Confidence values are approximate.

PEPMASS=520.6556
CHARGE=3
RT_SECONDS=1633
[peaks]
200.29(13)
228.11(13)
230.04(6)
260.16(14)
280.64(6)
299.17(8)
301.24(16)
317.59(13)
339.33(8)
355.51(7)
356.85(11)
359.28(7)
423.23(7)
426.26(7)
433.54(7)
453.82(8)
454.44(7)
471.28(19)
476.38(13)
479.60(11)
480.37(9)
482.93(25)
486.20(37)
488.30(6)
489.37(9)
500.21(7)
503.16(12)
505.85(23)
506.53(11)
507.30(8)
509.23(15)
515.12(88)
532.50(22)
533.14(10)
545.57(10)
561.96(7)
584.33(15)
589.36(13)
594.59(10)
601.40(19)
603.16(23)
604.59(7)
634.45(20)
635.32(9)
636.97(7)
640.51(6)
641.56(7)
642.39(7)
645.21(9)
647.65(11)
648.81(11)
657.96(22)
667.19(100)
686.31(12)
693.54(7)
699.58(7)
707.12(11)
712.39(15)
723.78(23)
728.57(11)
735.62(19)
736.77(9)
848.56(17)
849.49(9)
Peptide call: NLKDLQLTKFVLK
Confidence: confident, 99%
Modified residues: none | Chemical formula: C73H126N18O19 | Calculated monoisotopic mass: 1558.9447 Da | Precursor mass error: +0.2 ppm | Intensity explained: 35% | Bonds covered: 9 of 12 | Protein's organism: Caenorhabditis elegans | Measured neutral mass: 1558.945 Da | Order taken from the database: L7-T8, K9-F10, L12-K13
Assigned peaks: y2 260.16, y3 359.28, y5 634.45, y7 848.56, y9^2 545.57, y10^2 603.16, y11^2 667.19, y12^2 723.78, b2 228.11, b4 471.28, b5 584.33, b6 712.39, b6^2 356.85, b10^2 601.40, y4-H2O 488.30, y5 13C 635.32, y7 13C 849.49

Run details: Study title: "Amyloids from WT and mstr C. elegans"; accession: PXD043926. The specimen is from Caenorhabditis elegans. Enzymatic digestion was performed using trypsin. Tandem mass spectra were obtained on Orbitrap Fusion Lumos by means of HCD fragmentation. The fragment scans are low resolution (about ±0.5 m/z).